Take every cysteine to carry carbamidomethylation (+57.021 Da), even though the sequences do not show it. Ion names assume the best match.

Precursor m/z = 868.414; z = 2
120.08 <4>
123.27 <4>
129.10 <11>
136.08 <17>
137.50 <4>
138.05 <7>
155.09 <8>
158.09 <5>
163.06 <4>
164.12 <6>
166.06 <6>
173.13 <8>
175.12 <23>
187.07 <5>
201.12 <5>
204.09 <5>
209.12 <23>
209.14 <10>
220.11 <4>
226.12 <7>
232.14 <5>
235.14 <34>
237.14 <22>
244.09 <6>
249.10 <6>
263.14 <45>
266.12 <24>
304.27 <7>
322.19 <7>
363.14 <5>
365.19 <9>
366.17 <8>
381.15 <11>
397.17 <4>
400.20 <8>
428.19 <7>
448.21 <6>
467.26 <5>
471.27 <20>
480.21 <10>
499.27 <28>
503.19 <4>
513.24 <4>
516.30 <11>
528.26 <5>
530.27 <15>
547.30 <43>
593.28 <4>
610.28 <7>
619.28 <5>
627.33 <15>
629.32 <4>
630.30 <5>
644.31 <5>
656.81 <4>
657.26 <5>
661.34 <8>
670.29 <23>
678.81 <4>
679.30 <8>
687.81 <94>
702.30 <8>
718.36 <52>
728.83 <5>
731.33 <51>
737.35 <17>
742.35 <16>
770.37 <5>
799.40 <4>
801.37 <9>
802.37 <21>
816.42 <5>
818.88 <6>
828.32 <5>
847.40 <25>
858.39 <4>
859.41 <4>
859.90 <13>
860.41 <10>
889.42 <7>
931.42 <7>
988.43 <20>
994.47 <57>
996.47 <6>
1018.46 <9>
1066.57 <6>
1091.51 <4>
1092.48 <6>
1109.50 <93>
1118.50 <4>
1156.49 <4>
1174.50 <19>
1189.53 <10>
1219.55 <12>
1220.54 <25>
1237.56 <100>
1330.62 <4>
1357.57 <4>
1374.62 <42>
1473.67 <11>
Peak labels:
  175.12 y1 +R
  322.19 y2 +F
  547.30 y4 +PQ
  661.34 y5 +N
  718.36 y6 +G
  847.40 y7 +E
  994.47 y8 +F
  1109.50 y9 +D
  1237.56 y10 +Q
  619.28 y10²⁺
  1374.62 y11 +H
  687.81 y11²⁺
  737.35 y12²⁺ +V
  818.88 y13²⁺ +Y
  263.14 b2 +VY
  499.27 b4 +VH
  627.33 b5 +Q
  742.35 b6 +D
  889.42 b7 +F
  1018.46 b8 +E
  1189.53 b10 +GN
  158.09 y1-NH3
  530.27 y4-NH3
  1092.48 y9-NH3
  1219.55 y10-H2O
  1220.54 y10-NH3
  610.28 y10-H2O²⁺
  678.81 y11-H2O²⁺
  679.30 y11-NH3²⁺
  728.83 y12-NH3²⁺
  235.14 a2
  471.27 a4
  859.41 precursor-H2O²⁺
  859.90 precursor-NH3²⁺
  187.07 int(EG)
  209.14 int(VH-CO)
  226.12 int(PQ)
  237.14 int(VH)
  244.09 int(QD)
  266.12 int(HQ)
  365.19 int(VHQ)
  381.15 int(HQD)
  400.20 int(YVH)
  528.26 int(YVHQ)
  120.08 Imm-F
  136.08 Imm-Y
Best candidate: VYVHQDFEGNPQFR
Estimated probability: 99%
Modified residues: none; Molecular formula: C79H110N22O23; Calculated monoisotopic mass: 1734.8114 Da; Intensity explained: 69%; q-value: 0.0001; Protein match: Serpin (Serine proteinase inhibitor) superfamily protein (TGGT1_246130, S7V152); Location: 110-123; Organism: Toxoplasma gondii

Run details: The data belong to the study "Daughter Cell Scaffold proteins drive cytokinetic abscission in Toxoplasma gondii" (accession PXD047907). The material is from Toxoplasma gondii GT1. The sample: material: tachyzoites. Proteolysis was carried out with trypsin. For these measurements the instrument was Q Exactive.